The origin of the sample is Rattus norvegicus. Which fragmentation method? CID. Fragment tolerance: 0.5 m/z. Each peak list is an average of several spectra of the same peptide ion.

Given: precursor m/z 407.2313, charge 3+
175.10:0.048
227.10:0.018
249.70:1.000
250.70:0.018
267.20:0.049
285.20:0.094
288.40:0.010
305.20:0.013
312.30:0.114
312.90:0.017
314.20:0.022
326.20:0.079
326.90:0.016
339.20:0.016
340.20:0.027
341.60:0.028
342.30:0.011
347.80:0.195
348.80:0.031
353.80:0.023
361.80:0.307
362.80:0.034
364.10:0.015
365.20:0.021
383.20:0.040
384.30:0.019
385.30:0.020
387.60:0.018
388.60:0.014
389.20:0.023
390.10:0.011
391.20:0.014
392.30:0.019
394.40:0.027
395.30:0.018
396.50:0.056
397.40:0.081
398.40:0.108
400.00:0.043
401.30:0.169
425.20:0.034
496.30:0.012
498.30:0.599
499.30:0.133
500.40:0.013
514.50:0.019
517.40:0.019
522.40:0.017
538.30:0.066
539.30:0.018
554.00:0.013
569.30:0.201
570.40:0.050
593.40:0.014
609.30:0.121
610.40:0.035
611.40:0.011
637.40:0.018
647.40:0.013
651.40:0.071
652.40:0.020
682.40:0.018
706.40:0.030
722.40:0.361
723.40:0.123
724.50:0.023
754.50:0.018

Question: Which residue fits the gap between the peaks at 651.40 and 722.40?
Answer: Between the peaks lies a gap of 71.00, matching alanine (A), for which the residue mass is 71.04.

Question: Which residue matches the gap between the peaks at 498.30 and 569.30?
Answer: The spacing comes out at 71.00. That corresponds to alanine (A), residue mass 71.04.

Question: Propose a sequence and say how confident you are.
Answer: LIRDAEVTFR
Estimated confidence: high, 98%

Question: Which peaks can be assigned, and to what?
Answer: 175.10 (y1), 249.70 (b4 2+), 285.20 (b5 2+), 326.20 (y5 2+), 361.80 (y6 2+), 365.20 (b3-H2O), 383.20 (b3), 401.30 (precursor-H2O 3+), 498.30 (b4), 499.30 (b4 isotope), 569.30 (b5), 570.40 (b5 isotope), 651.40 (y5), 652.40 (y5 isotope), 722.40 (y6), 723.40 (y6 isotope)

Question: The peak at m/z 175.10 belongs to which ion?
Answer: Peak at m/z 175.10, assigned y1: the last residue (R), charge 1+.

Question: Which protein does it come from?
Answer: Glypican-2 (Gpc2, P51653), residues 77 to 86.

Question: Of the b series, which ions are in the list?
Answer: b3, b4 and b5.